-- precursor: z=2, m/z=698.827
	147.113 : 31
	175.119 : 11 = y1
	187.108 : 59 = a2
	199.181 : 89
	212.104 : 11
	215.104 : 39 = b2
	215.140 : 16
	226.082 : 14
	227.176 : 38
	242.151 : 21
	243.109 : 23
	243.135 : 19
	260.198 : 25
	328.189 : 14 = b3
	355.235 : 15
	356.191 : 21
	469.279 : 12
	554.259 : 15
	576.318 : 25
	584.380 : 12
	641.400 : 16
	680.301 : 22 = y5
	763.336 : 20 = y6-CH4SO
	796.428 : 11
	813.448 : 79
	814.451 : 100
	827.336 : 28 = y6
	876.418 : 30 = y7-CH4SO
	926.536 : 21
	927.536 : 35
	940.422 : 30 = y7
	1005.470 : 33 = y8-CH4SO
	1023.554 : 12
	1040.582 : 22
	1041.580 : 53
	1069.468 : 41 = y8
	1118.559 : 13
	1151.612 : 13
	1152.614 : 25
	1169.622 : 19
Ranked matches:
- DVIELM[Oxidation]DENFR (prob. 99%)
Mods: oxidation on M6
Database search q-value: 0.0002
Likely also present: ILQNLNGGPNIIK [z=2] - y1 147.113, b2 227.176, y2 260.198, b3 355.235, b4 469.279, y5 584.380, y6 641.400

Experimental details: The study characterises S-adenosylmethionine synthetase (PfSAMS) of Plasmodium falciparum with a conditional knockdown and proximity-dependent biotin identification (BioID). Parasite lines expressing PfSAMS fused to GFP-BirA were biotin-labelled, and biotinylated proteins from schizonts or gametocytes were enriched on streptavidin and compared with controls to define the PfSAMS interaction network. The sample: organism: Plasmodium falciparum; strain: NF54; extract: streptavidin pull-down of biotinylated proteins; method: nanoLC-MS/MS Orbitrap Exploris 480 DDA positive mode. Protease: trypsin. MS/MS fragmentation: HCD.